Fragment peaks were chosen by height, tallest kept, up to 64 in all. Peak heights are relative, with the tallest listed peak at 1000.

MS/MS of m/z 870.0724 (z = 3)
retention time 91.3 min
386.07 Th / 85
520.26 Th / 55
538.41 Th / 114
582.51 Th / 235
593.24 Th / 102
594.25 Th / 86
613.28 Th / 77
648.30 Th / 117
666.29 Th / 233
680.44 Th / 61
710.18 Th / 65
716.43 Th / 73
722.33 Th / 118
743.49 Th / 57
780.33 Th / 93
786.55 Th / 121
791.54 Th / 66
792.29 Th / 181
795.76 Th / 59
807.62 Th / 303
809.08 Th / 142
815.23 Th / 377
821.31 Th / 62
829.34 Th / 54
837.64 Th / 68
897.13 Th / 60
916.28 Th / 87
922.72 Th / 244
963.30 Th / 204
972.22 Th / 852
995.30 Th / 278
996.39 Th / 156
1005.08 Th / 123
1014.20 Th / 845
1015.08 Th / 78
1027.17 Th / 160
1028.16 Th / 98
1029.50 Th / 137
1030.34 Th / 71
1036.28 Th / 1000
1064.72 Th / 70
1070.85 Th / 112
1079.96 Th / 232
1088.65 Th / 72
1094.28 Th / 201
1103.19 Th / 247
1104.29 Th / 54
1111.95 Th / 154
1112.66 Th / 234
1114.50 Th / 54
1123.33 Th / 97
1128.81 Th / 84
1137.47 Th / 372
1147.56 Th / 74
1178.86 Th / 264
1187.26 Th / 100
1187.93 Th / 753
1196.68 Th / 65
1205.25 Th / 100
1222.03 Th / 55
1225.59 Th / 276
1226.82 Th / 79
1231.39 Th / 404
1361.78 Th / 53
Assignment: AQGEPVPVEQVTHLQDDVQSDTSE
Conf.: 99%
Precursor error: +0.7 ppm; Share of listed intensity explained: 65%; Bonds covered: 13 of 23; From protein: Probable sphingolipid long chain base-responsive protein pil1 (pil1, O74960); Residues: 291-314; Organism: Schizosaccharomyces pombe; Precursor neutral mass: 2607.195 Da; Order taken from the database: A1-Q2, G3-E4, P5-V6, P7-V8, E9-L14
Assignments:
- y5, 538.41
- y6, 666.29
- y9, 995.30
- y10, 1123.33
- y16^2, 916.28
- y18^2, 1014.20
- y20^2, 1111.95
- y22^2, 1205.25
- b4, 386.07
- b6, 582.51
- b14^2, 743.49
- b15^2, 807.62
- b17^2, 922.72
- b18^2, 972.22
- b19^2, 1036.28
- b20^2, 1079.96
- b21^2, 1137.47
- b22^2, 1187.93
- b23^2, 1231.39
- y5-H2O, 520.26
- y6-H2O, 648.30
- y18-H2O^2, 1005.08
- y20-H2O^2, 1103.19
- b19-H2O^2, 1027.17
- b22-H2O^2, 1178.86
- y9 iso1, 996.39

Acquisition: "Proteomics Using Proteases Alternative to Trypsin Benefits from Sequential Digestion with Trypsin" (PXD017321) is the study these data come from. Material from Schizosaccharomyces pombe OY26 was analysed. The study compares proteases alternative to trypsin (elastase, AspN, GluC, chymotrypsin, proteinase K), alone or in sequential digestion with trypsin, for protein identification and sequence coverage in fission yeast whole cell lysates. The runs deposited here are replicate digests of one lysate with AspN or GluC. The sample: strain: oy26; material: whole cell lysate; extract: in-gel digest with GluC. Proteolytic enzyme: Glu-C. The instrument was LTQ Orbitrap Elite, and the fragmentation method was CID. MS2 resolution: low (0.5 m/z tolerance).